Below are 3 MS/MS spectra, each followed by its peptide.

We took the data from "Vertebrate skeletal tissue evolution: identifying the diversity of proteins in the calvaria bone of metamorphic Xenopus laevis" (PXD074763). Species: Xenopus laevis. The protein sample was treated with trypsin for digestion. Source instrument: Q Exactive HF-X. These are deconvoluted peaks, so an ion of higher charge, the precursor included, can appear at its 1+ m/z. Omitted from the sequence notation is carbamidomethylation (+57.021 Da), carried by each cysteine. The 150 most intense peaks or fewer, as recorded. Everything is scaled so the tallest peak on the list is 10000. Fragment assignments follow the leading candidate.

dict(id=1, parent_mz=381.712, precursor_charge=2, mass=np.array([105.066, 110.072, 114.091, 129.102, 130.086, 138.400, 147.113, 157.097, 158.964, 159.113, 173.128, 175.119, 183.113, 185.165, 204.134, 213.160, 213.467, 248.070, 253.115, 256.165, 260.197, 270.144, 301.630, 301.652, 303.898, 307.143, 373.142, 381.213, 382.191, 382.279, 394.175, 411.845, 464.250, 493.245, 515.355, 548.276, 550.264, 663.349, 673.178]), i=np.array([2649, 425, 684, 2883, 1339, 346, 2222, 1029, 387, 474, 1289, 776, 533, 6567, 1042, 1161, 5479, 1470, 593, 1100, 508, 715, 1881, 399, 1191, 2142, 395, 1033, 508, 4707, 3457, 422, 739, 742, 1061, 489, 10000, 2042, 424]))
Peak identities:
147.11	y1 +K
307.14	y2 +C
394.18	y3 +S
493.25	y4 +V
550.26	y5 +G
663.35	y6 +L
213.16	b2 +VL
129.10	y1-H2O
130.09	y1-NH3
185.17	a2
157.10	int GV
248.07	int SC
Putative peptide: VLGVSCK
Certainty: secure, 99%
Formula: C32H59N9O10S | Monoisotopic mass: 761.4106 Da | Matched intensity: 54% | Peptide ends: one end was not made by the enzyme

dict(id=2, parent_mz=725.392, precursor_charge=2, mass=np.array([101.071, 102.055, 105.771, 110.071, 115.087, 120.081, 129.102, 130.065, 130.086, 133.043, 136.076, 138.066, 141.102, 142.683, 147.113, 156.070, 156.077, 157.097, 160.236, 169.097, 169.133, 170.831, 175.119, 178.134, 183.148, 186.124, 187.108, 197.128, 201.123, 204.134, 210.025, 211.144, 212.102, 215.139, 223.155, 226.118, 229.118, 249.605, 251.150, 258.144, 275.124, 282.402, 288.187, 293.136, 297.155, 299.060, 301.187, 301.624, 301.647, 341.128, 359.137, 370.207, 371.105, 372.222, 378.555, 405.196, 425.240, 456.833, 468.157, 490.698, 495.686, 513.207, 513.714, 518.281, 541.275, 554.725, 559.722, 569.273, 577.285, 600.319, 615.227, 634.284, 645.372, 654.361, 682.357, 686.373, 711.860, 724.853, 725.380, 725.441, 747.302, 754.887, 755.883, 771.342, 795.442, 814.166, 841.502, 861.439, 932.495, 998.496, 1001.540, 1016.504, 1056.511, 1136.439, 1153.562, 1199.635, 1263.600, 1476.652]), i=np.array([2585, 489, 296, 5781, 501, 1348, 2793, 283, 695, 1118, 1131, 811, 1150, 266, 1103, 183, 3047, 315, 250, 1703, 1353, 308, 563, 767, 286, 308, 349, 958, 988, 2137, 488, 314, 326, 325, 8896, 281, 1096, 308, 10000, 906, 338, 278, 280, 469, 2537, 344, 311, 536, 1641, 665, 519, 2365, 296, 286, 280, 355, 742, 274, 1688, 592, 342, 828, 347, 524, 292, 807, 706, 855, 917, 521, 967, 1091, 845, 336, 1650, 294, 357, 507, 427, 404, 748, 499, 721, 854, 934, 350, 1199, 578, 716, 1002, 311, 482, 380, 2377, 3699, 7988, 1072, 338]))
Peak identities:
147.11	y1 +K
405.20	y3 +EE
518.28	y4 +I
841.50	y7 +PLI
1001.54	y8 +C
1199.64	y10 +PT
600.32	y10++
251.15	b2 +HL
932.50	b8
129.10	y1-H2O
130.09	y1-NH3
258.14	y2-H2O
223.16	a2
341.13	int PTC-H2O
359.14	int PTC
569.27	int PTCPL
682.36	int PTCPLI
102.06	imm. E
110.07	imm. H
133.04	imm. C(cam)
Putative peptide: HLPTCPLIIEEK
Certainty: secure, 99%
Formula: C65H108N16O19S | Monoisotopic mass: 1448.7697 Da | Matched intensity: 43% | Peptide ends: one end was not made by the enzyme

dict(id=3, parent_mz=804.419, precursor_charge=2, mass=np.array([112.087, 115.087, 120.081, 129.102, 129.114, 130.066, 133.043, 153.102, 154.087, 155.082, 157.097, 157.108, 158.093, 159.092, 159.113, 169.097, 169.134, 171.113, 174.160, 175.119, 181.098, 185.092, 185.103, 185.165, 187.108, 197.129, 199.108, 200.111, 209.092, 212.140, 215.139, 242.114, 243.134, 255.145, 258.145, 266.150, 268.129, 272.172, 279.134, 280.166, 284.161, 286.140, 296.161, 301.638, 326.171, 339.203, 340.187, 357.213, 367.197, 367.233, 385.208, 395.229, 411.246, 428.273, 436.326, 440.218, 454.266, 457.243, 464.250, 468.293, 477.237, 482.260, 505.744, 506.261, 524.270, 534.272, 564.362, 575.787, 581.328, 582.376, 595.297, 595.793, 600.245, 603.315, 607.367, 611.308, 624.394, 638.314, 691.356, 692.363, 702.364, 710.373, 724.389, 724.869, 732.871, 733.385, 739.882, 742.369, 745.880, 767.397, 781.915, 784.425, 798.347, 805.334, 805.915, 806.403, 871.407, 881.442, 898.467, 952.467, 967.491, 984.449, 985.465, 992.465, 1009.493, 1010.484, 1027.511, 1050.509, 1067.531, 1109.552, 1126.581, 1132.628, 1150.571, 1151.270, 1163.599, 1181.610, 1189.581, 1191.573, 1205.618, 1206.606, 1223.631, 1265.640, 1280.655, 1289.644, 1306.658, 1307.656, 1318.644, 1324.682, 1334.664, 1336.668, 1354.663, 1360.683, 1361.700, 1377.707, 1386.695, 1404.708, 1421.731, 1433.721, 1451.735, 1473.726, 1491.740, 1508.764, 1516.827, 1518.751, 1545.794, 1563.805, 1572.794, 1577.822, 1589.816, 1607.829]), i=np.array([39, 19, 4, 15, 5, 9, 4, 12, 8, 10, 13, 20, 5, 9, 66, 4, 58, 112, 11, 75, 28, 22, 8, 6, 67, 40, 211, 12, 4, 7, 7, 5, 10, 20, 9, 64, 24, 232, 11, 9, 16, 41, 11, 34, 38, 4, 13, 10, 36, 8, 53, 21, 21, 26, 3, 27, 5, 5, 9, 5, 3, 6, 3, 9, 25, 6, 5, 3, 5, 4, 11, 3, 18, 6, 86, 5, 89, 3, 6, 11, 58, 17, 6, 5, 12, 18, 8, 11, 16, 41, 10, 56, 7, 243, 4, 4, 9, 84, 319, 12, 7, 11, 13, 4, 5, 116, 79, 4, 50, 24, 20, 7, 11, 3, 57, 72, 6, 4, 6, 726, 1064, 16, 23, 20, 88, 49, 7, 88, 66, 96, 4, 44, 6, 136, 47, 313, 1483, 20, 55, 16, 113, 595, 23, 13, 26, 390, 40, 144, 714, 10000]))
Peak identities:
175.12	y1 +R
272.17	y2 +P
428.27	y3 +R
624.39	y5 +PV
784.43	y6 +C
898.47	y7 +N
1027.51	y8 +E
1126.58	y9 +V
1223.63	y10 +P
1324.68	y11 +T
1421.73	y12 +P
1508.76	y13 +S
187.11	b2 +VS
284.16	b3 +P
385.21	b4 +T
482.26	b5 +P
581.33	b6 +V
710.37	b7 +E
984.45	b9 +NC
1336.67	b12 +PVR
1433.72	b13 +P
157.11	y1-H2O
158.09	y1-NH3
255.15	y2-NH3
411.25	y3-NH3
607.37	y5-NH3
767.40	y6-NH3
881.44	y7-NH3
1009.49	y8-H2O
1010.48	y8-NH3
505.74	y8-NH3++
1109.55	y9-NH3
1205.62	y10-H2O
1206.61	y10-NH3
603.32	y10-H2O++
1306.66	y11-H2O
1404.71	y12-NH3
702.36	y12-H2O++
1491.74	y13-NH3
745.88	y13-H2O++
169.10	b2-H2O
266.15	b3-H2O
367.20	b4-H2O
464.25	b5-H2O
692.36	b7-H2O
806.40	b8-H2O
159.11	a2
357.21	a4
454.27	a5
1607.83	prec
268.13	int SPT-H2O
286.14	int SPT
296.16	int PTP
326.17	int PVE
395.23	int PTPV
524.27	int PTPVE
600.25	int PVENC
638.31	int PTPVEN
112.09	imm. R-NH3
129.11	imm. R
133.04	imm. C(cam)
1307.66	y11-H2O iso1
Putative peptide: VSPTPVENCPVRPR
Certainty: probable, 90%
Formula: C68H114N22O21S | Monoisotopic mass: 1606.8250 Da | Matched intensity: 84% | Peptide ends: one end was not made by the enzyme